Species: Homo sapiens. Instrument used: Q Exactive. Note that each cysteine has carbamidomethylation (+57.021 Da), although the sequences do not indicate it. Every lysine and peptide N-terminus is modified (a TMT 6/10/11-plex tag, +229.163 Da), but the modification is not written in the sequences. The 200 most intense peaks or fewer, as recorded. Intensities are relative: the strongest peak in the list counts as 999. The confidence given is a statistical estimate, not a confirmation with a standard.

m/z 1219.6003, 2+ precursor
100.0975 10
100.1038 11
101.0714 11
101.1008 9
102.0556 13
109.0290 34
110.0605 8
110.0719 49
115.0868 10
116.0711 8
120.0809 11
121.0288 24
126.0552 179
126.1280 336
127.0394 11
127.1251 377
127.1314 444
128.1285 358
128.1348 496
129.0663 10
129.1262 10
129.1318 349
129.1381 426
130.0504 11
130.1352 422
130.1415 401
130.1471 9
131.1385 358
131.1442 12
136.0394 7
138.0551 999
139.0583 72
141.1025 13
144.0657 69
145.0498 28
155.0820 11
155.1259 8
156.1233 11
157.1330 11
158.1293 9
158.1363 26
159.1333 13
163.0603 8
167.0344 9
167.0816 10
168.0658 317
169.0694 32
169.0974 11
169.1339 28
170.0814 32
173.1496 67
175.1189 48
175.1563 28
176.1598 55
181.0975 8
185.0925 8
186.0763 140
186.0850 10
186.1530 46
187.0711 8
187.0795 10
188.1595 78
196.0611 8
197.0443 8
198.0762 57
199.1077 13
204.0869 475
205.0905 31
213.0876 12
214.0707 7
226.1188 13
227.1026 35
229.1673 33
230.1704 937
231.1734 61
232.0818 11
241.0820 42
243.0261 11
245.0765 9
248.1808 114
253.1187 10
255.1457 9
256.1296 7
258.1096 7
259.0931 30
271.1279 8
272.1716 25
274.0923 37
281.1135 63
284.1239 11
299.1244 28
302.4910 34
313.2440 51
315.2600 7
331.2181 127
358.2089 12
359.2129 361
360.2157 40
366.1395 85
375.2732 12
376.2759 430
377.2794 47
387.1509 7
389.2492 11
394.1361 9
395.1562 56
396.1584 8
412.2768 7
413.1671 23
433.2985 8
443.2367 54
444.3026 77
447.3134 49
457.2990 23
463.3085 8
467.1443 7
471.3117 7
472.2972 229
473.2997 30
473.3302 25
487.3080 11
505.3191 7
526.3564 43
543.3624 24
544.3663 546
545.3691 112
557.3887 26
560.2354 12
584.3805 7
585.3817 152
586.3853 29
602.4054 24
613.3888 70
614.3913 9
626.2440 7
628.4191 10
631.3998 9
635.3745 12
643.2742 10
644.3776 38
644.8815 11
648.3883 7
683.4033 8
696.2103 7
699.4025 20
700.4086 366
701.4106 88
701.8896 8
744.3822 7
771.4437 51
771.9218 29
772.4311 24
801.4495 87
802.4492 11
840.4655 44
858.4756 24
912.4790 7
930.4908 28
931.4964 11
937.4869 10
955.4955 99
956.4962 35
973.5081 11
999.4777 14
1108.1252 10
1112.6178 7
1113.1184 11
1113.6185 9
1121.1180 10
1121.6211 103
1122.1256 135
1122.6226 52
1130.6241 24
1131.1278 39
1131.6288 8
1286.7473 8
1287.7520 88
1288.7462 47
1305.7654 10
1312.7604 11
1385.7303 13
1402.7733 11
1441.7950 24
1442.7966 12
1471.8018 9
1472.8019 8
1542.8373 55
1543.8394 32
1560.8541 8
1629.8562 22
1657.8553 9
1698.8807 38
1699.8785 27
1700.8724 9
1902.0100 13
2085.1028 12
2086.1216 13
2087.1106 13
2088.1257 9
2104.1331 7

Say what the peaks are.
| m/z | ion |
|---|---|
| 102.0556 | immonium E |
| 126.1280 | reporter ion |
| 127.1251 | reporter ion |
| 127.1314 | reporter ion |
| 128.1285 | reporter ion |
| 128.1348 | reporter ion |
| 129.1262 | reporter ion |
| 129.1318 | reporter ion |
| 129.1381 | reporter ion |
| 130.1352 | reporter ion |
| 130.1415 | reporter ion |
| 130.1471 | reporter ion |
| 131.1385 | reporter ion |
| 131.1442 | reporter ion |
| 230.1704 | cleaved tag |
| 231.1734 | cleaved tag isotope |
| 331.2181 | a1 |
| 359.2129 | b1 |
| 360.2157 | b1 isotope |
| 376.2759 | y1 |
| 377.2794 | y1 isotope |
| 444.3026 | a2 |
| 447.3134 | y2 |
| 472.2972 | b2 |
| 473.2997 | b2 isotope |
| 526.3564 | y3-H2O |
| 544.3663 | y3 |
| 545.3691 | y3 isotope |
| 557.3887 | a3 |
| 585.3817 | b3 |
| 586.3853 | b3 isotope |
| 613.3888 | y4-H3PO4 |
| 614.3913 | y4-H3PO4 isotope |
| 644.3776 | y8-H3PO4++ |
| 644.8815 | y8-H3PO4++ isotope |
| 700.4086 | b4 |
| 701.4106 | b4 isotope |
| 701.8896 | y9-H3PO4++ |
| 771.4437 | b5 |
| 801.4495 | y6-H3PO4 |
| 802.4492 | y6-H3PO4 isotope |
| 840.4655 | b6-H3PO4 |
| 930.4908 | y7-H3PO4 |
| 931.4964 | y7-H3PO4 isotope |
| 955.4955 | b7-H3PO4 |
| 956.4962 | b7-H3PO4 isotope |
| 1287.7520 | y8-H3PO4 |
| 1288.7462 | y8-H3PO4 isotope |
| 1312.7604 | b8-H3PO4 |
| 1385.7303 | y8 |
| 1402.7733 | y9-H3PO4 |
| 1441.7950 | b9-H3PO4 |
| 1442.7966 | b9-H3PO4 isotope |
| 1629.8562 | b11-H3PO4 |

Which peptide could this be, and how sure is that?
EIIDAS(ph)DKEGMS(ph)PAK, probability 0.99

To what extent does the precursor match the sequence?
The m/z should be 1219.5983 in theory, so the error is +1.6 ppm.

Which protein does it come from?
Serine/threonine-protein kinase PRP4 homolog (PRP4K, Q13523), residues 82 to 96.